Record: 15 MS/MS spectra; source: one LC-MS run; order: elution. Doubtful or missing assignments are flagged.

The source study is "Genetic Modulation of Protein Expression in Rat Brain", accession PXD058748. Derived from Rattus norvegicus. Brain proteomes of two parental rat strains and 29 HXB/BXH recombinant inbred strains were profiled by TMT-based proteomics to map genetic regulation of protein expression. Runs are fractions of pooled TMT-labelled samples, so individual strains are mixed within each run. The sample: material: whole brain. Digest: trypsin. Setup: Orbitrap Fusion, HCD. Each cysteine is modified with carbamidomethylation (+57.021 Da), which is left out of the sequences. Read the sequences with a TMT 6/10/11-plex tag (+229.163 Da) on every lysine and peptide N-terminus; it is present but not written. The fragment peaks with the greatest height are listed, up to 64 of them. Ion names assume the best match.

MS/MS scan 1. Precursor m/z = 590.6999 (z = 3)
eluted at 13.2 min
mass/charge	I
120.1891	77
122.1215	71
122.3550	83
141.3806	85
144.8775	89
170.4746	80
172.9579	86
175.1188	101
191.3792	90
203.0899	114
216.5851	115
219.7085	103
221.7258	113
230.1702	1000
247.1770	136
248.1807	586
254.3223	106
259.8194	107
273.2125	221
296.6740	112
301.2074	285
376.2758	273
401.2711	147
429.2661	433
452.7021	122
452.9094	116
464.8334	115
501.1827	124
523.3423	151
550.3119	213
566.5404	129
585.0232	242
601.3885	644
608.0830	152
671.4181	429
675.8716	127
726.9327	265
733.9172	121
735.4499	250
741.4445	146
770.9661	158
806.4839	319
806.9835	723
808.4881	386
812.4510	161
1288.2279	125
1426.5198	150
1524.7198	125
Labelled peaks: 230.1702 cleaved tag; 601.3885 y3; 429.2661 b2; 671.4181 y8 2+; 301.2074 b1; 376.2758 y1; 726.9327 y9-NH3 2+; 735.4499 y9 2+; 585.0232 precursor-NH3 3+; 273.2125 a1; 812.4510 b6; 523.3423 y5 2+; 401.2711 a2; 741.4445 int. PAQSK
Proposed sequence: AQPAQSKPQK (fairly high, 85%); anything else (very low, 15%)
Chemical formula: C70[13C]12H139N18[15N]3O21 | Calculated mass: 1769.0768 Da | Cleavages seen: 6 of 9 | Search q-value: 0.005

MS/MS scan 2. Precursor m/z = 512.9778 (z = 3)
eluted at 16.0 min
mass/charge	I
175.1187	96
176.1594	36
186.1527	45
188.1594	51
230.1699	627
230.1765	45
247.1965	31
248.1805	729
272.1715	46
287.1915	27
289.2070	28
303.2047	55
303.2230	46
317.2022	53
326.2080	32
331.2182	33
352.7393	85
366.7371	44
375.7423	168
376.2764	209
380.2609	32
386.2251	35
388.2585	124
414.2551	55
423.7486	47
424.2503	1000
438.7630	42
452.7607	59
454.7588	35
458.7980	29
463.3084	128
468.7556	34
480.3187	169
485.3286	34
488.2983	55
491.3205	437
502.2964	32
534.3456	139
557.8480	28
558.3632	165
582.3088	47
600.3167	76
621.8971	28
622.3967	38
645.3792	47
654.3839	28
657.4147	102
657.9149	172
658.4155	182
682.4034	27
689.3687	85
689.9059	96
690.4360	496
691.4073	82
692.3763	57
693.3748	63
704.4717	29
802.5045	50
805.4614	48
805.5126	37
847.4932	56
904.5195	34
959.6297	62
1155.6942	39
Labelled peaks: 230.1699 cleaved tag; 376.2764 y1; 534.3456 y3; 463.3084 y2; 317.2022 b1; 502.2964 b5 2+; 289.2070 a1
Proposed sequence: SEKEAASK (low, 55%); anything else (low, 45%)

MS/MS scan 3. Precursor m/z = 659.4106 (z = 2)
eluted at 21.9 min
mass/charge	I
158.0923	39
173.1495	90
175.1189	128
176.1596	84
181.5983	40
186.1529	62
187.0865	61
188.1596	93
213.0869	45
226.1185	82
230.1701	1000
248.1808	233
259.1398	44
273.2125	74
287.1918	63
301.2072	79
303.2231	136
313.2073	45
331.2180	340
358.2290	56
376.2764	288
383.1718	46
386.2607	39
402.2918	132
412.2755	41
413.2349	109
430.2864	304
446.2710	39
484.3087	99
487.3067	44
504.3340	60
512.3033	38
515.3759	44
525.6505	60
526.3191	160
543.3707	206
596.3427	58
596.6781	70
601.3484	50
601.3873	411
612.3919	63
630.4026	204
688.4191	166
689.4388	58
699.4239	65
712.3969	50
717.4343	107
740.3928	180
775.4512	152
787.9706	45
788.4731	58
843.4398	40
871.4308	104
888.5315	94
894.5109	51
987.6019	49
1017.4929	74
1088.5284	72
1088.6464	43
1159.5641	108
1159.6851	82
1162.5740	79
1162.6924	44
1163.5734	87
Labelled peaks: 230.1701 cleaved tag; 601.3873 y3; 331.2180 b1; 430.2864 b2; 376.2764 y1; 543.3707 b3; 630.4026 b4; 688.4191 y4; 775.4512 y5; 303.2231 a1; 402.2918 a2; 717.4343 b5; 888.5315 y6; 226.1185 int. PQ; 699.4239 b5-H2O; 612.3919 b4-H2O; 504.3340 y2; 689.4388 a5; 987.6019 y7; 515.3759 a3; 487.3067 y2-NH3; 412.2755 b2-H2O
Proposed sequence: TVLSSPQK (high, 99%)
Chemical formula: C53[13C]8H106N12[15N]2O17 | Calculated mass: 1316.8069 Da | Cleavages seen: 7 of 7 | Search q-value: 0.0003

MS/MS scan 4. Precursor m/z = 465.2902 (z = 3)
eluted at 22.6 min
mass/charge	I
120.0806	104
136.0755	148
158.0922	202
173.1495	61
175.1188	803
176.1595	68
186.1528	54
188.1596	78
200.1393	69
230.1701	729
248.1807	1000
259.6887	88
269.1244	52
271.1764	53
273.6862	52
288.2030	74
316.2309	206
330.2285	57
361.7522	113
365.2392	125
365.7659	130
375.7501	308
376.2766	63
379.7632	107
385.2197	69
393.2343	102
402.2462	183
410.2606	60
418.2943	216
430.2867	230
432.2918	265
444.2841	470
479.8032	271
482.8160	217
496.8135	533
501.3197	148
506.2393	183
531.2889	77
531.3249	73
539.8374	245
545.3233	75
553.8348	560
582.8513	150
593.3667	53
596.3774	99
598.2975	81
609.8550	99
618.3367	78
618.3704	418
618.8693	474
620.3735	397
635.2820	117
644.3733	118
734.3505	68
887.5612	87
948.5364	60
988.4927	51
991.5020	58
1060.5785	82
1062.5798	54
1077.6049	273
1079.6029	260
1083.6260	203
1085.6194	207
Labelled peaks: 175.1188 y1; 230.1701 cleaved tag; 553.8348 b5 2+; 496.8135 b4 2+; 375.7501 b2 2+; 432.2918 b3 2+; 158.0922 y1-NH3; 402.2462 y3; 501.3197 y6 2+; 136.0755 Imm-Y; 365.2392 a1; 644.3733 y5; 393.2343 b1; 531.2889 y4; 545.3233 b5-NH3 2+; 288.2030 y2; 385.2197 y3-NH3; 271.1764 y2-NH3
Proposed sequence: YKIENIR (fairly high, 95%)
Chemical formula: C58[13C]8H110N14[15N]2O16 | Calculated mass: 1392.8495 Da | Cleavages seen: 6 of 6 | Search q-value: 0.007

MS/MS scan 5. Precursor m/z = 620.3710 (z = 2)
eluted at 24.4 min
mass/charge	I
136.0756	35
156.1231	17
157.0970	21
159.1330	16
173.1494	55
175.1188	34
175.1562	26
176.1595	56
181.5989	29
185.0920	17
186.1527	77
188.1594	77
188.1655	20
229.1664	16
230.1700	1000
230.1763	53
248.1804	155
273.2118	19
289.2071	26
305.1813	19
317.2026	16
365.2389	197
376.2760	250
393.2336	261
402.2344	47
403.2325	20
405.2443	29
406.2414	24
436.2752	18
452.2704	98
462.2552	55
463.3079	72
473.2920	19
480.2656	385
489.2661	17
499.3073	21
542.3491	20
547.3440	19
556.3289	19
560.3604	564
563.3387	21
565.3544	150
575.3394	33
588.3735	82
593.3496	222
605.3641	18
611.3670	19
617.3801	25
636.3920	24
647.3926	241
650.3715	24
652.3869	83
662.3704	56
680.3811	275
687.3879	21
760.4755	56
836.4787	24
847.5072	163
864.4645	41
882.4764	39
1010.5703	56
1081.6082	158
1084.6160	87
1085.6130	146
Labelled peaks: 230.1700 cleaved tag; 560.3604 y3; 480.2656 b2; 680.3811 b4; 393.2336 b1; 376.2760 y1; 647.3926 y4; 593.3496 b3; 365.2389 a1; 847.5072 y6; 565.3544 a3; 452.2704 a2; 652.3869 a4; 463.3079 y2; 760.4755 y5; 662.3704 b4-H2O; 462.2552 b2-H2O; 864.4645 b6; 136.0756 Imm-Y; 575.3394 b3-H2O; 157.0970 int. SP-CO; 542.3491 y3-H2O; 611.3670 precursor-H2O 2+; 185.0920 int. SP
Proposed sequence: YSLSPSK (fairly high, 90%)
Chemical formula: C51[13C]8H96N10[15N]2O16 | Calculated mass: 1238.7276 Da | Cleavages seen: 6 of 6 | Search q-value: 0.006

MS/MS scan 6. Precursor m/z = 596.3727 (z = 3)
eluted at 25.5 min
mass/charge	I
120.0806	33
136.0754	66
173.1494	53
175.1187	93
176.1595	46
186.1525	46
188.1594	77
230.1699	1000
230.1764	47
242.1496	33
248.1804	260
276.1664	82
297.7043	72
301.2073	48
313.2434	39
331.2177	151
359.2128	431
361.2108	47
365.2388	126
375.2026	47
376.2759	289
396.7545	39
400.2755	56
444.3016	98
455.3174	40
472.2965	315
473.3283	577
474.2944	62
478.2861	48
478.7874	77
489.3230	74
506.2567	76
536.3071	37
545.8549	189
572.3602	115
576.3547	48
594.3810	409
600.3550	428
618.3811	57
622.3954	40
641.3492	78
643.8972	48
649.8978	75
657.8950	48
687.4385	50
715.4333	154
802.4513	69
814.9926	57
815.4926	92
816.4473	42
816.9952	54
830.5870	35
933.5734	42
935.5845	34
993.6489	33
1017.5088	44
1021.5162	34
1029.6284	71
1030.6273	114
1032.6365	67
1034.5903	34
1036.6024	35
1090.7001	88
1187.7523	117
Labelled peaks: 230.1699 cleaved tag; 473.3283 y2; 359.2128 b1; 600.3550 b3; 594.3810 y6 2+; 472.2965 b2; 376.2759 y1; 545.8549 y5 2+; 715.4333 int. PPYK; 331.2177 a1; 1187.7523 y6; 572.3602 a3; 444.3016 a2; 1090.7001 y5; 649.8978 y7-NH3 2+; 136.0754 Imm-Y; 618.3811 int. PYK; 657.8950 b7 2+; 455.3174 y2-H2O; 830.5870 y3; 993.6489 y4; 242.1496 int. IQ
Proposed sequence: EIQPPYKPK (high, 99%)
Chemical formula: C76[13C]12H142N15[15N]3O20 | Calculated mass: 1786.0961 Da | Cleavages seen: 8 of 8 | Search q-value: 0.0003

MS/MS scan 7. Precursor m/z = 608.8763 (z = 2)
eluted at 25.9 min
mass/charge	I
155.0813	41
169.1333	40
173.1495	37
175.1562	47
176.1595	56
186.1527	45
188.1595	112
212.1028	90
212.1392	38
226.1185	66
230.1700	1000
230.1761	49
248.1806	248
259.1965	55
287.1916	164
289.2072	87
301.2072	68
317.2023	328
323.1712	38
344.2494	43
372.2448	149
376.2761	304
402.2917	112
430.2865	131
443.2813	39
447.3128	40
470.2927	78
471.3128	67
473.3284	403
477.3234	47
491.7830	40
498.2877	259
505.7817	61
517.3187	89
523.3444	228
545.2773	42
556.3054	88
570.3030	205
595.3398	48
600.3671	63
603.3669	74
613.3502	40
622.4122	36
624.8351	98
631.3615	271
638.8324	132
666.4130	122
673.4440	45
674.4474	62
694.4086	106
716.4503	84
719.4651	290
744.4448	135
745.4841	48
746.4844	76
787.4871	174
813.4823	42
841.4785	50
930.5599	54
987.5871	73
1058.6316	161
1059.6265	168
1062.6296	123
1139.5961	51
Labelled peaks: 230.1700 cleaved tag; 376.2761 y1; 719.4651 y4; 498.2877 b3; 523.3444 y2; 287.1916 b1; 666.4130 a5; 694.4086 b5; 470.2927 a3; 600.3671 precursor-NH3 2+; 259.1965 a1; 930.5599 y6; 841.4785 b6; 595.3398 b4; 813.4823 a6; 622.4122 y3
Proposed sequence: GPNPVFK (high, 98%)
Chemical formula: C52[13C]8H95N11[15N]2O13 | Calculated mass: 1215.7381 Da | Cleavages seen: 5 of 6 | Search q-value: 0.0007

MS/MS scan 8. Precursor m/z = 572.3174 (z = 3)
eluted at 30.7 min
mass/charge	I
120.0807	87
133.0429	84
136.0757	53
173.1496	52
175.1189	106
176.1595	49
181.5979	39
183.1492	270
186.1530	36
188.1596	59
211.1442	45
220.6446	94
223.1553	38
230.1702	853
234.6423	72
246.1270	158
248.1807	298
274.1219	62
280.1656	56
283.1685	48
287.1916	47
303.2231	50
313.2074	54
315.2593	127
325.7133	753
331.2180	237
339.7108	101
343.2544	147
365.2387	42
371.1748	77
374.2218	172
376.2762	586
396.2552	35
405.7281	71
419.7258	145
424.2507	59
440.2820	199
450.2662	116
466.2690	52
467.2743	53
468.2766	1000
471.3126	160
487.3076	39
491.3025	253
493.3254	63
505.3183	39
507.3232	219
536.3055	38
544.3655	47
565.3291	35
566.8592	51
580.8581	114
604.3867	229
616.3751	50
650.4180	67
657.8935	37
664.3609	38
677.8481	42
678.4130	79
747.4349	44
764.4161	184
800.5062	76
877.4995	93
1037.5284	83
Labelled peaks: 468.2766 b2; 230.1702 cleaved tag; 376.2762 y1; 183.1492 int. PI-CO; 491.3025 y2; 331.2180 b1; 604.3867 y3; 440.2820 a2; 764.4161 y4; 246.1270 int. IC-CO; 419.7258 b5 2+; 450.2662 b2-H2O; 339.7108 b4 2+; 877.4995 y5; 133.0429 Imm-C(cam); 1037.5284 y6; 678.4130 b4; 371.1748 int. PIC; 234.6423 b2 2+; 650.4180 a4; 274.1219 int. IC; 303.2231 a1; 283.1685 b3 2+; 211.1442 int. PI; 565.3291 b3
Proposed sequence: THPICLCLDK (high, 99%)
Chemical formula: C69[13C]8H129N17[15N]2O20S2 | Calculated mass: 1713.9312 Da | Cleavages seen: 9 of 9 | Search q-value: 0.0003

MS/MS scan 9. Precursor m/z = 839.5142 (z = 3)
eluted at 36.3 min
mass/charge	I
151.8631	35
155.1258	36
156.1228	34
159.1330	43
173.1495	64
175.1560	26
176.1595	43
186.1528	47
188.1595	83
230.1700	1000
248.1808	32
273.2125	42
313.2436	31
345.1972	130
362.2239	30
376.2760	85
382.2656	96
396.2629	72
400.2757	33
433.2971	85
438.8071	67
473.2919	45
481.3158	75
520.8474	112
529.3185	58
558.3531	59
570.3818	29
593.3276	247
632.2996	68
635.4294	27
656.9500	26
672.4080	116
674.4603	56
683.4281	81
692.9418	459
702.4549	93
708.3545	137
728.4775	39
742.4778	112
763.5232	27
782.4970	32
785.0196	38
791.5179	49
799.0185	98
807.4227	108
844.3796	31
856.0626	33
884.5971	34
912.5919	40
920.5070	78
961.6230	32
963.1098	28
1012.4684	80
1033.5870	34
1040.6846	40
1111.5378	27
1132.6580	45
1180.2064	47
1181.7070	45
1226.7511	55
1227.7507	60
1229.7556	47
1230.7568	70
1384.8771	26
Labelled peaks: 230.1700 cleaved tag; 692.9418 b6 2+; 593.3276 y3; 708.3545 y4; 345.1972 b1; 742.4778 b7 2+; 807.4227 y5; 799.0185 b8 2+; 702.4549 b2; 433.2971 y2; 376.2760 y1; 683.4281 int. PLKD; 920.5070 y6; 674.4603 a2; 1132.6580 y8; 912.5919 b4; 884.5971 a4; 1033.5870 y7; 782.4970 int. PLKDV; 635.4294 b5 2+; 1384.8771 b6
Proposed sequence: DKPLKDVIIVDCGK (high, 99%)
Chemical formula: C102[13C]16H202N22[15N]4O30S | Calculated mass: 2515.5219 Da | Cleavages seen: 12 of 13 | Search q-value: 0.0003

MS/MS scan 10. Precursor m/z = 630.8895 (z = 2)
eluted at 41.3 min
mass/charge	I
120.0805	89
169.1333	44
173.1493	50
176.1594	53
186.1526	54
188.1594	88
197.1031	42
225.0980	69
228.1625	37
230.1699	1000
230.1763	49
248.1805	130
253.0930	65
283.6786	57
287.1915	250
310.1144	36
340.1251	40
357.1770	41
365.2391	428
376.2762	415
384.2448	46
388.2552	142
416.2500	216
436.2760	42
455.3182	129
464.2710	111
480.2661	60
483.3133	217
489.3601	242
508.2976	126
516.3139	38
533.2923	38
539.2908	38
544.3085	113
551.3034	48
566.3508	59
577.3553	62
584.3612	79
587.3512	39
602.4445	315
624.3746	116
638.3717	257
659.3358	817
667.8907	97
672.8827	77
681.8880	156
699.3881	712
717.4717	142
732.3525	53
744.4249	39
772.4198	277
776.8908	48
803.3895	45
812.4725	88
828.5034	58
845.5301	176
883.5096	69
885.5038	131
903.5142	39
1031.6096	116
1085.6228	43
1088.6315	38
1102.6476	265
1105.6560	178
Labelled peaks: none made
Proposed sequence: no peptide assigned

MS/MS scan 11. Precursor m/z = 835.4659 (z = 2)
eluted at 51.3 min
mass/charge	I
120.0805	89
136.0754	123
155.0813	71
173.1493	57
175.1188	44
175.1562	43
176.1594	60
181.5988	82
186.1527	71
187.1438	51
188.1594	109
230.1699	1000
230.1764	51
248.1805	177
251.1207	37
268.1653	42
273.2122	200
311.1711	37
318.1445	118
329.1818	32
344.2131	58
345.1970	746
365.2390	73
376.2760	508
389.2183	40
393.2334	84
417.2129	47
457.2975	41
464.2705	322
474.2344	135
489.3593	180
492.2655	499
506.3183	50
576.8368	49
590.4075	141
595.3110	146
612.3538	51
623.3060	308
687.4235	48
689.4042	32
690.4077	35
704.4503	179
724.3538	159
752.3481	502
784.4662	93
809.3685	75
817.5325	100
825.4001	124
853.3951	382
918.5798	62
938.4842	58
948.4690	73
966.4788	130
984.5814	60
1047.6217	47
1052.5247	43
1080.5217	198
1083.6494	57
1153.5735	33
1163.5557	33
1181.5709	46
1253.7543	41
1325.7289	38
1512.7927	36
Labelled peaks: 230.1699 cleaved tag; 345.1970 b1; 376.2760 y1; 752.3481 b4; 492.2655 b2; 853.3951 b5; 464.2705 a2; 623.3060 b3; 1080.5217 b7; 489.3593 y2; 704.4503 y4; 724.3538 a4; 595.3110 a3; 590.4075 y3; 966.4788 b6; 825.4001 a5; 817.5325 y5; 120.0805 Imm-F; 948.4690 b6-H2O; 918.5798 y6; 938.4842 a6; 687.4235 y4-NH3; 1047.6217 y7; 1181.5709 b8; 1052.5247 a7; 1325.7289 y9; 311.1711 int. TLN-H2O; 1153.5735 a8; 1163.5557 b8-H2O; 329.1818 int. TLN
Proposed sequence: DFMETLNTLK (high, 99%)
Chemical formula: C69[13C]8H126N14[15N]2O22S | Calculated mass: 1668.9162 Da | Cleavages seen: 9 of 9 | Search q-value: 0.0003

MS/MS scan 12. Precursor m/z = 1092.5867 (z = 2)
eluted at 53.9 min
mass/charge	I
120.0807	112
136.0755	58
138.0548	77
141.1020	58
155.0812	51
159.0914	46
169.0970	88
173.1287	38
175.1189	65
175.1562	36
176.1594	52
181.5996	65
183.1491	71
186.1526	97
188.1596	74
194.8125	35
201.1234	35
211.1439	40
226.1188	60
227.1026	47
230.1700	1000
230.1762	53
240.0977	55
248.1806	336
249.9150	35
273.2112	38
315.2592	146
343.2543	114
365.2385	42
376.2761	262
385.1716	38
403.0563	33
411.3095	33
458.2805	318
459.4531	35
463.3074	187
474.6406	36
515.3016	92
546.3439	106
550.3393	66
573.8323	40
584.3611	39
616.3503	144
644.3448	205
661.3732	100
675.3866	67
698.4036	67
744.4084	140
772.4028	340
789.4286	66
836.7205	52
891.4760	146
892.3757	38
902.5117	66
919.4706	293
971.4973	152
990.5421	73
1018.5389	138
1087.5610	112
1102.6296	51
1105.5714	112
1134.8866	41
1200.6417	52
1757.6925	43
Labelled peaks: 230.1700 cleaved tag; 772.4028 b5; 458.2805 b2; 919.4706 b6; 376.2761 y1; 644.3448 b4; 463.3074 y2; 315.2592 a1; 891.4760 a6; 616.3503 a4; 744.4084 a5; 1018.5389 b7; 343.2543 b1; 120.0807 Imm-F; 1087.5610 b8-H2O; 1105.5714 b8; 546.3439 y3-CH4SO; 515.3016 b3; 990.5421 a7; 675.3866 y4-CH4SO; 789.4286 y5-CH4SO; 902.5117 y6-CH4SO; 1200.6417 b9-H2O; 1102.6296 y8-CH4SO
Proposed sequence: LDGEQFVSLLNEM[Oxidation]SK (high, 99%)
Chemical formula: C90[13C]8H160N20[15N]2O31S | Calculated mass: 2183.1550 Da | Cleavages seen: 10 of 14 | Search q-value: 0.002

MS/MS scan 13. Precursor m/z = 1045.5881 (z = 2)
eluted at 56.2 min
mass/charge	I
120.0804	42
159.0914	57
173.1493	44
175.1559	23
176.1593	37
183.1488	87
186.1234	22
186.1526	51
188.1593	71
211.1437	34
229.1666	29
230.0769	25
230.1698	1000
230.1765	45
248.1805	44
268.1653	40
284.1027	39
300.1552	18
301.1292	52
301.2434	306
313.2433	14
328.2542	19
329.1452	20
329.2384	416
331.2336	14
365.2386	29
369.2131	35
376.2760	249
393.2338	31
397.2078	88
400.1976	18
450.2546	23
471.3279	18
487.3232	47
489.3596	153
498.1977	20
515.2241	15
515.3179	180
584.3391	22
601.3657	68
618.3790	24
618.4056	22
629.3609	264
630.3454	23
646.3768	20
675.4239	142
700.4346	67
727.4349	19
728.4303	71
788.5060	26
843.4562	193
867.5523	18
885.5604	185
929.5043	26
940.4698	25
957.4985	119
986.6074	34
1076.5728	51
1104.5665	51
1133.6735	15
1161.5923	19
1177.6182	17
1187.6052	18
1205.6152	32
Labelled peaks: 230.1698 cleaved tag; 329.2384 b1; 301.2434 a1; 629.3609 b3; 376.2760 y1; 843.4562 b5; 885.5604 y6; 515.3179 b2; 489.3596 y2; 675.4239 y4; 957.4985 b6; 397.2078 int. PIGE; 183.1488 int. PI-CO; 728.4303 b4; 601.3657 a3; 700.4346 a4; 159.0914 Imm-W; 301.1292 int. WN; 1076.5728 a7; 1104.5665 b7; 487.3232 a2; 120.0804 Imm-F; 268.1653 int. PIG; 369.2131 int. TPIG; 211.1437 int. PI; 986.6074 y7; 1205.6152 b8; 929.5043 a6; 788.5060 y5; 230.0769 int. DN; 940.4698 b6-NH3; 618.4056 y3; 329.1452 int. NVD; 1187.6052 b8-H2O; 300.1552 int. IGE; 400.1976 int. WNV; 867.5523 y6-H2O; 1177.6182 a8; 515.2241 int. WNVD; 1133.6735 y8
Proposed sequence: VWNVDNFTPIGEIK (high, 99%)
Chemical formula: C92[13C]8H154N20[15N]2O26 | Calculated mass: 2089.1614 Da | Cleavages seen: 13 of 13 | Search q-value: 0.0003

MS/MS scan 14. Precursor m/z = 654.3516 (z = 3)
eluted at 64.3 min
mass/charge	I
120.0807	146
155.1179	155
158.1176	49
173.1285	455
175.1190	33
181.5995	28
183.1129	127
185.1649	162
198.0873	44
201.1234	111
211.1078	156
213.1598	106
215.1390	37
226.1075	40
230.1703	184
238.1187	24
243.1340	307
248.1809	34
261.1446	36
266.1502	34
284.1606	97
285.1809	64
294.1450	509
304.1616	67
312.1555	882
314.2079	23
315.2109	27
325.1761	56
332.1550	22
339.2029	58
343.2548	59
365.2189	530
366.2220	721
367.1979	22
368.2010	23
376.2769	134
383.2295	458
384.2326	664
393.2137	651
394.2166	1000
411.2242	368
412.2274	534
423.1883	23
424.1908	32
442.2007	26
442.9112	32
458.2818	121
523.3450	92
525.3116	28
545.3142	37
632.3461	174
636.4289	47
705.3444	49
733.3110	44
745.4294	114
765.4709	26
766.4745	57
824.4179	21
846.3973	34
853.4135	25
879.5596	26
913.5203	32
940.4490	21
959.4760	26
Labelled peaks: 230.1703 cleaved tag; 632.3461 b4; 745.4294 b5; 304.1616 y2; 733.3110 y6; 846.3973 y7; 175.1190 y1; 913.5203 b7-H2O; 959.4760 y8
Proposed sequence: TVSDIVSALLNAEDER (fairly high, 90%)
Chemical formula: C80[13C]4H142N21[15N]O31 | Calculated mass: 1960.0316 Da | Cleavages seen: 7 of 15 | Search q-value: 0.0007

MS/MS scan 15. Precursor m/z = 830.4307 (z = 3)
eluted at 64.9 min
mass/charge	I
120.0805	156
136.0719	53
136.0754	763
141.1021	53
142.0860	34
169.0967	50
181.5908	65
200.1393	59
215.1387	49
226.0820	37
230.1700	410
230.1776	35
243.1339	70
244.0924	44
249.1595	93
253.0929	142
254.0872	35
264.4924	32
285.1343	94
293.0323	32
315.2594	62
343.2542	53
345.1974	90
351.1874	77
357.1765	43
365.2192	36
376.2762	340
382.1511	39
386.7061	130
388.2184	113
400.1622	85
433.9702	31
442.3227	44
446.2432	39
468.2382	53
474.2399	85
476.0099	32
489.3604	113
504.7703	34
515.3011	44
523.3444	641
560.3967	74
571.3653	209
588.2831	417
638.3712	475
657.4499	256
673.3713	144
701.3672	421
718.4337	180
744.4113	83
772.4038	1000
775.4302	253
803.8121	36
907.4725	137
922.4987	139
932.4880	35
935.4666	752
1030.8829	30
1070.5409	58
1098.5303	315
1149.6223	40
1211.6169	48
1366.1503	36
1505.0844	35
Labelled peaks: 772.4038 b5; 136.0754 Imm-Y; 935.4666 b6; 523.3444 y2; 638.3712 y3; 701.3672 b4; 588.2831 b3; 230.1700 cleaved tag; 376.2762 y1; 1098.5303 b7; 775.4302 y4; 120.0805 Imm-F; 673.3713 a4; 253.0929 int. HD; 922.4987 y5; 907.4725 a6; 388.2184 y4 2+; 285.1343 int. FH; 345.1974 b1; 474.2399 b2; 400.1622 int. FHD; 744.4113 a5; 243.1339 int. IE; 1070.5409 a7; 215.1387 int. IE-CO; 1211.6169 b8; 244.0924 int. EN; 357.1765 int. ENL; 1149.6223 y7; 446.2432 a2; 226.0820 int. EN-H2O
Proposed sequence: DENLAYYIENLFHDFK (high, 99%)
Chemical formula: C111[13C]8H171N23[15N]2O33 | Calculated mass: 2488.2680 Da | Cleavages seen: 14 of 15 | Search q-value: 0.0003